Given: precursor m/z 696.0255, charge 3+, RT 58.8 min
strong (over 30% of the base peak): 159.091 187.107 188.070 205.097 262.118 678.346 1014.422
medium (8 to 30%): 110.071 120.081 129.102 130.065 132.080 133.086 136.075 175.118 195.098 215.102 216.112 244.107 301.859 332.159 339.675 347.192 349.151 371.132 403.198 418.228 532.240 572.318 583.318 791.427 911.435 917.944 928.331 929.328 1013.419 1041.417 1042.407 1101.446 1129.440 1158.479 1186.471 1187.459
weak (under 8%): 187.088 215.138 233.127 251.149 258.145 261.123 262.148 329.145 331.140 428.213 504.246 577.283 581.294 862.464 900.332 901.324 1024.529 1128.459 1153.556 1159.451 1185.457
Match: DVNVFHQAIEAALPYAAEK
Probability correct: 0.99
Modified residues: none | Molecular formula: C95H144N24O29 | Calculated monoisotopic mass: 2085.0531 Da | Mass error: +0.7 ppm | Explained intensity: 31% | Backbone bonds with an ion: 11 of 18 | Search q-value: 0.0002 | Measured neutral mass: 2085.055 Da | Residues whose order the peaks leave open: D1-V2, F5-A8, I9-E10, A17-K19
Peak labels: imm. H at 110.071, imm. F at 120.081, y1-H2O at 129.102, imm. Y at 136.075, a2 at 187.107, b2 at 215.102, y2-H2O at 258.145, b3 at 329.145, internal-PYA at 332.159, y6^2+ at 339.675, y3 at 347.192, internal-PYAA at 403.198, y4 at 418.228, b4 at 428.213, b9-NH3^2+ at 504.246, internal-PYAAE at 532.240, b10^2+ at 577.283, y5 at 581.294, y6 at 678.346, y7 at 791.427, y8 at 862.464, b8 at 911.435, b10 at 1153.556

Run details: Protease: trypsin. MS instrument: Q Exactive | fragmentation: HCD.